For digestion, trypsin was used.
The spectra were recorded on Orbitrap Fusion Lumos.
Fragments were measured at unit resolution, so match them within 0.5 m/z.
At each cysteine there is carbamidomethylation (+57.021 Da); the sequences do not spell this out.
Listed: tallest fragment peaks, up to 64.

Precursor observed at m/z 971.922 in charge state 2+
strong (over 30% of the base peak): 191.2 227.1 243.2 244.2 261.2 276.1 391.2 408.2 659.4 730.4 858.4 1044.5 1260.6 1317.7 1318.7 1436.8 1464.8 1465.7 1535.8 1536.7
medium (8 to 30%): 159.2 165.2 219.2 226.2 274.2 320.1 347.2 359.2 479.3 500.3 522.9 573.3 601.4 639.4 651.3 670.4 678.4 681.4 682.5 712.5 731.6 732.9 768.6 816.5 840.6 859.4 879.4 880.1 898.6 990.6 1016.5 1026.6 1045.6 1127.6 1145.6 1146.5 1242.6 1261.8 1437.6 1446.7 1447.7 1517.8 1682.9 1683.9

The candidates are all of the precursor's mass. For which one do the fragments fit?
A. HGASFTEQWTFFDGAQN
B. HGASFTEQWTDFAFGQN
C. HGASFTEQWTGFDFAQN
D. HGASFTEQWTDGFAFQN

Answer: D

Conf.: 0.99
Annotation:
y2-H2O 243.2
b8 858.4
b9 1044.5
y2 261.2
b14 1535.8
b12 1317.7
b13 1464.8
b7 730.4
b14 13C 1536.7
b12++ 659.4
b11 1260.6
b12 13C 1318.7
b13 13C 1465.7
y3 408.2
y3-NH3 or y7-NH3++ 391.2
b8 13C 859.4
b15 1682.9
b9 13C 1045.6
a9 1016.5
b5 500.3
b7-H2O 712.5
b11 13C 1261.8
b15 13C 1683.9
b10 1145.6
b6 601.4
b14++ 768.6
immonium W 159.2
b10 13C 1146.5
b7 13C 731.6
b9-H2O 1026.6
b11-H2O 1242.6
b13-H2O 1446.7
b13++ 732.9
b10++ or a6 573.3
b10-H2O 1127.6
b14-H2O 1517.8
b9++ 522.9
b13-H2O 13C 1447.7
y4 479.3